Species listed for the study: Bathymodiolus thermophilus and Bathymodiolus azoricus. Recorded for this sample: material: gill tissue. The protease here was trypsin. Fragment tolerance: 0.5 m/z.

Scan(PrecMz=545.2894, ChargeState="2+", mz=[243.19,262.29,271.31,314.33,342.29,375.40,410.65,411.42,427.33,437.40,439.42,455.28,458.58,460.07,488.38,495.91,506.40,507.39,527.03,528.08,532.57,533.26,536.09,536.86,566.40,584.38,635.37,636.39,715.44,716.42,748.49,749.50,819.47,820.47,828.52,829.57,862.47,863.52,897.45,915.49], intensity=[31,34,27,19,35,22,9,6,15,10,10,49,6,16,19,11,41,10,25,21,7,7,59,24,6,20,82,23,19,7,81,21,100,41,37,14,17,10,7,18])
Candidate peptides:
* GGGVALEMISR, probability 0.99
PTMs: none
Monoisotopic mass: 1088.5648 Da
Mass error: -0.5 ppm
Intensity explained: 83%
Neutral mass: 1088.564 Da
Fragment annotation:
819.47,y7
635.37,y5
748.49,y6
536.09,parent-H2O++
455.28,b6
506.40,y4
820.47,y7 isotope
828.52,b9
342.29,b5
262.29,y2
243.19,a4
271.31,b4
636.39,y5 isotope
375.40,y3
749.50,y6 isotope
584.38,b7
488.38,y4-H2O or y9++
715.44,b8
915.49,b10
460.07,y8++
427.33,a6
829.57,b9 isotope
437.40,b6-H2O
507.39,y4 isotope
716.42,b8 isotope
897.45,b10-H2O
566.40,b7-H2O